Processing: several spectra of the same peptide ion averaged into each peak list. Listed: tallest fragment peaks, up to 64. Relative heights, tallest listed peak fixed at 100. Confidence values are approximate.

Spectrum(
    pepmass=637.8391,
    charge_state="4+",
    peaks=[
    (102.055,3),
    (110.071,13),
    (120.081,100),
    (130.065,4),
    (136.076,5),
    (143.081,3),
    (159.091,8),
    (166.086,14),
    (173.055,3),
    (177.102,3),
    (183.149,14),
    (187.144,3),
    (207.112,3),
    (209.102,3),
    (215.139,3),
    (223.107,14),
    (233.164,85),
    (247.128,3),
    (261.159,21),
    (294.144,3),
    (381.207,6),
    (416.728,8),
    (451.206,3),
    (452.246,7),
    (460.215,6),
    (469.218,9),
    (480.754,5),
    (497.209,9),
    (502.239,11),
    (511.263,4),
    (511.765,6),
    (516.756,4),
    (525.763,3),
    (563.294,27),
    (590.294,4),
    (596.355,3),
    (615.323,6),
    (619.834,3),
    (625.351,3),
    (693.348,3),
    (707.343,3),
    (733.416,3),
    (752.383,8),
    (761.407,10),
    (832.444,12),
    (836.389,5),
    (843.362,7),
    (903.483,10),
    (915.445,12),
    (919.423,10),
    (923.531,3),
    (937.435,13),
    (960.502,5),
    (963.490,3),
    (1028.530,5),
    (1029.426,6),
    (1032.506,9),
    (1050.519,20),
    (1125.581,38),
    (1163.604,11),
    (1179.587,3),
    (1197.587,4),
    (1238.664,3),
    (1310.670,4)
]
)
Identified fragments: y1 = 166.086 | y2 = 223.107 | y3 = 294.144 | y5 = 502.239 | y6 = 615.323 | y7 = 752.383 | y8 = 915.445 | y9 = 1028.530 | y10 = 1125.581 | y10^2 = 563.294 | y11 = 1238.664 | y11^2 = 619.834 | b2 = 261.159 | b11 = 1197.587 | b12 = 1310.670 | b11-18^2 = 590.294 | a2 = 233.164 | int AA = 143.081 | int TL-28 = 187.144 | int HA = 209.102 | int TL = 215.139 | int PLYH = 511.263 | int PLYHLH = 761.407 | immonium E = 102.055 | immonium H = 110.071 | immonium F = 120.081 | immonium Y = 136.076
Top candidate: LFSTGNHPIETLLPLYHLHAAGF
Certainty: 0.99
Modifications: none; Theoretical neutral mass: 2547.3274 Da; Bond coverage: 12 of 22; Source protein: Protein/nucleic acid deglycase 1 (hchA, P31658); Protein positions: 68-90; Taxon: Escherichia coli; Order not shown by the fragments: L1-F2, S3-T11, H19-A20

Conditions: The sample was obtained from Escherichia coli. The experiment used HCD for fragmentation.